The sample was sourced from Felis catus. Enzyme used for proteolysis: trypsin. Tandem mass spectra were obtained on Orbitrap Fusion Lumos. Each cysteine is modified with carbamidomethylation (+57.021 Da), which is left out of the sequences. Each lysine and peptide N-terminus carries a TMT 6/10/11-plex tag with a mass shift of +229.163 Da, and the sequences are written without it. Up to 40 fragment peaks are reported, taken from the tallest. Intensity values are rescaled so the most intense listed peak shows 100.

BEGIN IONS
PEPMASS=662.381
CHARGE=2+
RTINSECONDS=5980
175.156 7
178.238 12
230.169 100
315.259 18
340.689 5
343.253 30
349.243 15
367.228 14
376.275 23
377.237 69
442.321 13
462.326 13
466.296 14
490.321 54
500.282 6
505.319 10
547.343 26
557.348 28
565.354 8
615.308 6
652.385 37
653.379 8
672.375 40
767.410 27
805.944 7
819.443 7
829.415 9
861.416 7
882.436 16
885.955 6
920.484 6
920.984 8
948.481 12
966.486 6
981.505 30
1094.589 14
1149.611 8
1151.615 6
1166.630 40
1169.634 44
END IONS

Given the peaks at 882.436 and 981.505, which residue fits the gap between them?
Observed difference: 99.069. Matching residue: valine (V). Residue mass: 99.068.

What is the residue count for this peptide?
Residue count: 7.

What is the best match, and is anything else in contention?
  LVDDFEK | 0.99

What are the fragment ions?
mz,ion
230.169,cleaved tag
672.375,b4
652.385,y3
981.505,y6
343.253,b1
557.348,b3
767.410,y4
376.275,y1
315.259,a1
882.436,y5
442.321,b2
948.481,b6
505.319,y2
653.379,parent-H2O^2
819.443,b5
920.484,a6